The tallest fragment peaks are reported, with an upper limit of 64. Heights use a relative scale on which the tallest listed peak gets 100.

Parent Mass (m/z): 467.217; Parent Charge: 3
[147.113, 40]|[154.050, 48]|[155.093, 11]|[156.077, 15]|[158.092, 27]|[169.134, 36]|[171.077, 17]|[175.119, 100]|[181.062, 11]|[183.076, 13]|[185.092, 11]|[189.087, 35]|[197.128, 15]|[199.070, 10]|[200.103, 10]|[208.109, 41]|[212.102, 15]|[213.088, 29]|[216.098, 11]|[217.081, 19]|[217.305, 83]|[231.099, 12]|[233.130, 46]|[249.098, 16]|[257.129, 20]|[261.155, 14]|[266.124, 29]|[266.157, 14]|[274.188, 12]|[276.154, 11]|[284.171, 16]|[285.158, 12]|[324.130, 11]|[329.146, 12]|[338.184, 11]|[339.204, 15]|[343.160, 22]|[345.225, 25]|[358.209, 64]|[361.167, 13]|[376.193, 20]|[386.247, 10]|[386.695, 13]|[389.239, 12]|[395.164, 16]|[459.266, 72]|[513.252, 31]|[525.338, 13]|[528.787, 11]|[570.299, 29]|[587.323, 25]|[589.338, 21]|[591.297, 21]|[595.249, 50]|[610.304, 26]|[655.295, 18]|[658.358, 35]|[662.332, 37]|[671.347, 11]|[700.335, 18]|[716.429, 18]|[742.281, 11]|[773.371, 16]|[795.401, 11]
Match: HQEAEM(+15.99)AQNAVR
Estimated probability: 99%
PTMs: oxidation on M6
Matched intensity: 30%
Backbone bonds with an ion: 9 of 11
Taxon: Homo sapiens
Neutral mass: 1398.629 Da
Stretches of unproven order: H1-Q2, A4-E5
Annotation: y(1)-NH3 = 158.092; y(1) = 175.119; b(2)-NH3 = 249.098; b(2) = 266.124; y(2) = 274.188; int(QEA) = 329.146; y(3) = 345.225; b(3) = 395.164; y(4) = 459.266; y(5)-NH3 = 570.299; y(5) = 587.323; b(5) = 595.249; y(6) = 658.358; b(6) = 742.281

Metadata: The biological material was derived from Homo sapiens. Conditions of this sample: material: cells; extract: streptavidin pull-down of biotinylated proteins. Peptides were generated by digestion with trypsin. The mass spectrometer used for acquisition was Q Exactive HF. Charge deconvolution was applied to those fragments whose charge was readable.